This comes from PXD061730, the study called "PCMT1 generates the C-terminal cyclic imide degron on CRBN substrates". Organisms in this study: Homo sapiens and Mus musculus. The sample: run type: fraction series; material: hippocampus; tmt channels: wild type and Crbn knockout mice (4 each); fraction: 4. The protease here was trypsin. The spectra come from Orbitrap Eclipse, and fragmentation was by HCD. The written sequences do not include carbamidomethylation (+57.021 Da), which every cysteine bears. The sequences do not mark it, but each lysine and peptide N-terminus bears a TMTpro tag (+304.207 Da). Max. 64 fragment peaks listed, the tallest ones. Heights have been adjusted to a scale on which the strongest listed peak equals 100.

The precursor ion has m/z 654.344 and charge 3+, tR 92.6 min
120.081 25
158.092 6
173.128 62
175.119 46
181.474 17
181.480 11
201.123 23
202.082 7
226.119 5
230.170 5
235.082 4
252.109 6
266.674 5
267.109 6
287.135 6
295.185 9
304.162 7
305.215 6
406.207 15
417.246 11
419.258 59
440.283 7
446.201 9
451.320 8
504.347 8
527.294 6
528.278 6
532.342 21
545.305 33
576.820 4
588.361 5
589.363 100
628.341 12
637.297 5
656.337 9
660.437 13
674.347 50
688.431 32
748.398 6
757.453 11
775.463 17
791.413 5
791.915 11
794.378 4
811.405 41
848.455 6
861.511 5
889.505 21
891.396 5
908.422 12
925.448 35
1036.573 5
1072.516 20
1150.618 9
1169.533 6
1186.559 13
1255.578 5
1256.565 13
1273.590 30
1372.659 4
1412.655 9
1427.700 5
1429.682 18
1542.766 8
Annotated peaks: 175.119 (y1), 304.162 (y2), 417.246 (y3), 545.305 (y4), 674.347 (y5), 811.405 (y6), 406.207 (y6 2+), 925.448 (y7), 1072.516 (y8), 1186.559 (y9), 1273.590 (y10), 637.297 (y10 2+), 1372.659 (y11), 1429.682 (y12), 1542.766 (y13), 419.258 (b1), 532.342 (b2), 589.363 (b3), 688.431 (b4), 775.463 (b5), 889.505 (b6), 1036.573 (b7), 1150.618 (b8), 158.092 (y1-NH3), 287.135 (y2-NH3), 527.294 (y4-H2O), 528.278 (y4-NH3), 656.337 (y5-H2O), 794.378 (y6-NH3), 908.422 (y7-NH3), 1169.533 (y9-NH3), 1255.578 (y10-H2O), 1256.565 (y10-NH3), 1412.655 (y12-NH3), 757.453 (b5-H2O), 504.347 (a2), 660.437 (a4), 861.511 (a6), 202.082 (int. SN), 252.109 (int. NH), 267.109 (int. HE), 120.081 (Imm-F), 305.215 (cleaved tag)
Sequences that fit:
1. NLGVSNFNHEQLER - leaning, 70%
2. NIGVSNFNHEQLER - doubtful, 30%
Mass alone cannot separate the I and L versions.
Neutral mass: 1960.010 Da